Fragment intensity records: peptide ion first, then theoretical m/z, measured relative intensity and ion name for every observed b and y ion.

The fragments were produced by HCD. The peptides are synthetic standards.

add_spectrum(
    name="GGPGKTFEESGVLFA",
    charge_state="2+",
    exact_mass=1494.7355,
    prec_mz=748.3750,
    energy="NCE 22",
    data=[(1259.627, 50.00, "b13"), (1146.543, 54.00, "b12"), (1047.474, 12.00, "b11"), (990.453, 6.00, "b10"), (903.421, 10.00, "b9"), (851.415, 1.00, "y8"), (774.378, 8.00, "b8"), (722.372, 3.00, "y7"), (703.851, 68.99, "b14^2"), (691.354, 10.00, "y13^2"), (645.336, 6.00, "b7"), (630.317, 100.00, "b13^2"), (593.329, 4.00, "y6"), (573.775, 81.98, "b12^2"), (524.241, 16.00, "b11^2"), (506.297, 2.00, "y5"), (498.267, 3.00, "b6"), (449.276, 2.00, "y4"), (397.219, 10.00, "b5"), (350.207, 32.01, "y3"), (269.124, 2.00, "b4"), (237.123, 79.98, "y2")]
)

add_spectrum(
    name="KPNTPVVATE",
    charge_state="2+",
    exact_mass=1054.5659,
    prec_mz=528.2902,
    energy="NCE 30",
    data=[(908.520, 18.99, "b9"), (807.472, 81.01, "b8"), (736.435, 81.01, "b7"), (637.367, 43.99, "b6"), (615.335, 2.00, "y6"), (454.764, 12.00, "b9^2"), (441.246, 8.00, "b4"), (419.214, 3.00, "y4"), (404.240, 12.00, "b8^2"), (368.721, 10.00, "b7^2"), (340.198, 2.00, "b3"), (320.145, 15.00, "y3"), (319.187, 2.00, "b6^2"), (269.653, 1.00, "b5^2"), (249.108, 100.00, "y2"), (226.155, 3.00, "b2"), (148.060, 54.00, "y1")]
)

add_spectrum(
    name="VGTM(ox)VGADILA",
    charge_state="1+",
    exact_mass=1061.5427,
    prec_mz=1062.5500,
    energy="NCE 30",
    data=[(973.502, 8.00, "b10"), (860.418, 31.01, "b9"), (747.334, 91.02, "b8"), (632.307, 21.00, "b7"), (561.270, 9.00, "b6"), (504.249, 48.00, "b5"), (405.180, 100.00, "b4"), (258.145, 13.00, "b3")]
)

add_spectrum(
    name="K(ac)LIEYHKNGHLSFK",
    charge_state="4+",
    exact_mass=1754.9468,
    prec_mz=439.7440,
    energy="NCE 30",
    data=[(1068.584, 2.00, "b8"), (1067.574, 4.00, "y9"), (930.516, 21.00, "y8"), (802.421, 27.00, "y7"), (736.886, 32.01, "y12^2"), (689.387, 8.00, "b5"), (688.378, 16.00, "y6"), (680.344, 100.00, "y11^2"), (631.836, 6.00, "b10^2"), (631.356, 5.00, "y5"), (615.823, 66.99, "y10^2"), (537.288, 2.00, "b13^3"), (534.795, 38.99, "b8^2"), (534.291, 77.00, "y9^2"), (529.288, 29.00, "y13^3"), (526.324, 9.00, "b4"), (494.297, 42.99, "y4"), (491.593, 79.98, "y12^3"), (488.265, 10.00, "b12^3"), (465.761, 27.00, "y8^2"), (459.254, 7.00, "b11^3"), (453.898, 11.00, "y11^3"), (421.560, 13.00, "b10^3"), (413.727, 2.00, "b6^2"), (410.884, 32.01, "y10^3"), (401.714, 8.00, "y7^2"), (397.281, 21.00, "b3"), (381.213, 54.98, "y3"), (356.866, 9.00, "b8^3"), (356.530, 17.00, "y9^3"), (344.692, 2.00, "y6^2"), (316.182, 8.00, "y5^2"), (294.181, 29.00, "y2"), (284.197, 52.00, "b2"), (247.652, 6.00, "y4^2"), (147.113, 43.99, "y1")]
)

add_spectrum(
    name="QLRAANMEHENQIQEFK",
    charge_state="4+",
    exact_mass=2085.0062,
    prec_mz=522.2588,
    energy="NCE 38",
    data=[(1051.510, 2.00, "b9"), (1035.510, 8.00, "y8"), (914.451, 34.01, "b8"), (906.468, 7.00, "y7"), (785.409, 7.00, "b7"), (768.373, 18.99, "b13^2"), (711.831, 18.99, "b12^2"), (664.366, 20.00, "y5"), (654.368, 14.00, "b6"), (647.802, 83.98, "b11^2"), (647.307, 13.00, "b16^3"), (590.780, 24.00, "b10^2"), (586.788, 5.00, "y9^2"), (551.282, 47.00, "y4"), (540.325, 12.00, "b5"), (526.259, 26.00, "b9^2"), (469.288, 2.00, "b4"), (432.203, 6.00, "b11^3"), (423.224, 18.99, "y3"), (398.251, 2.00, "b3"), (294.181, 100.00, "y2"), (242.150, 13.00, "b2"), (147.113, 70.02, "y1")]
)

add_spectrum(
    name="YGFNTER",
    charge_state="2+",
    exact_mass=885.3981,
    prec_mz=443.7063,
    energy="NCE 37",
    data=[(723.342, 100.00, "y6"), (666.321, 34.01, "y5"), (519.252, 42.99, "y4"), (405.209, 17.00, "y3"), (304.162, 10.00, "y2"), (221.092, 17.00, "b2"), (175.119, 52.98, "y1")]
)

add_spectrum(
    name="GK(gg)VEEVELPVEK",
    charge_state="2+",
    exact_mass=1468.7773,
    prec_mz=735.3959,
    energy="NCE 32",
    data=[(1194.636, 1.00, "b10"), (1170.625, 37.99, "y10"), (1071.557, 41.99, "y9"), (998.515, 7.00, "b8"), (942.514, 18.01, "y8"), (885.431, 4.00, "b7"), (813.472, 16.00, "y7"), (756.389, 4.00, "b6"), (714.403, 16.00, "y6"), (706.885, 3.00, "y11^2"), (657.320, 4.00, "b5"), (585.361, 20.00, "y5"), (528.278, 5.00, "b4"), (472.277, 100.00, "y4"), (399.235, 22.00, "b3"), (375.224, 4.00, "y3"), (300.167, 23.00, "b2"), (276.155, 15.00, "y2"), (147.113, 6.00, "y1")]
)